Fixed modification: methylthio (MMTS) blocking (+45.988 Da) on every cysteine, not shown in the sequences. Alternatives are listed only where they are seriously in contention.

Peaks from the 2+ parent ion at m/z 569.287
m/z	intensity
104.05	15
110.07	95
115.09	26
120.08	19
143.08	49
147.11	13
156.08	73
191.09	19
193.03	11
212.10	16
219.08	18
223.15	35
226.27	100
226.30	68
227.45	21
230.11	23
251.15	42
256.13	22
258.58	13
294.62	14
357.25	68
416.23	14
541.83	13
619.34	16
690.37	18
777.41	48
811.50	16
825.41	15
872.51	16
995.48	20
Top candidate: AASMSAFDPLK
Assignment confidence: confident
PTMs: none
Molecular formula: C50H80N12O16S
Monoisotopic mass: 1136.5536 Da
Bond coverage: 6 of 10
Protein match: Protein TFG (TFG, Q92734)
Protein positions: 162-172
Protein's organism: Homo sapiens
Neutral mass: 1136.559 Da
Specificity: one end was not made by the enzyme
Fragment ions:
  357.25 y3
  143.08 b2
  777.41 y7
  115.09 a2
  230.11 b3
  995.48 y9
  120.08 immonium F
  212.10 b3-H2O
  619.34 y5
  104.05 immonium M
  147.11 y1

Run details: Species sampled: Homo sapiens. Sample conditions: strain: HEK293T; material: whole-cell lysate; extract: none (whole-cell digest); pool: Control-PEROXO and HA-PEROXO cells combined, high pH fractionated. The digestion used trypsin. The experiment used Q Exactive HF-X as its mass spectrometer.